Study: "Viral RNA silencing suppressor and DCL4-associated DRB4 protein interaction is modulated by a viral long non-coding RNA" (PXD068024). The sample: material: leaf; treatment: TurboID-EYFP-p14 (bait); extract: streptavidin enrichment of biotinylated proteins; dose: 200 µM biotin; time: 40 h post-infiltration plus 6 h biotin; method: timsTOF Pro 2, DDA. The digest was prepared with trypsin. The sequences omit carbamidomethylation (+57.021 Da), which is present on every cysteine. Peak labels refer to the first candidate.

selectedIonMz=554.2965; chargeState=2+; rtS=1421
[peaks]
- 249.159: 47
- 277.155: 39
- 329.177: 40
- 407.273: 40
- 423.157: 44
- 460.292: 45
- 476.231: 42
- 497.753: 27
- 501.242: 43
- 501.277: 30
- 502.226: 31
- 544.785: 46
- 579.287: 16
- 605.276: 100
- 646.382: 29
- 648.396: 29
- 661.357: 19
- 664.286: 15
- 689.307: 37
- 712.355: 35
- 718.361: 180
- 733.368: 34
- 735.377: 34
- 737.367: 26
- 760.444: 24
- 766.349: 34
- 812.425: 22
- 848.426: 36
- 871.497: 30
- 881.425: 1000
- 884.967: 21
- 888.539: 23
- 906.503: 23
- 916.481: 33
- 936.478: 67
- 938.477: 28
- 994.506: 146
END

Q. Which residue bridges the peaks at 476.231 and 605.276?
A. Spacing 129.045 -> glutamate (E), residue mass 129.043.

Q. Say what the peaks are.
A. [(476.231, "y_4"), (605.276, "y_5 +E"), (718.361, "y_6 +L"), (881.425, "y_7 +Y"), (994.506, "y_8 +L"), (497.753, "y_8²⁺"), (329.177, "y_3-H2O"), (249.159, "int. LY-CO"), (277.155, "int. LY")]

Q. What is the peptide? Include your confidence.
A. LLYLEEAEK (high, 99%)

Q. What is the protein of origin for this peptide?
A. U2 snRNP-associated SURP motif-containing protein-like isoform X1 (LOC104247895, A0A1U7YU72, Nicotiana sylvestris), residues 657 to 665 (shared; other genes: 5).

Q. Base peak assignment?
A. At m/z 881.425 the ion is y_7, which denotes the last 7 residues (YLEEAEK), charge 1+.

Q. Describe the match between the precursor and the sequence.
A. Taking 554.3002 as the calculated m/z, the error equals -6.8 ppm.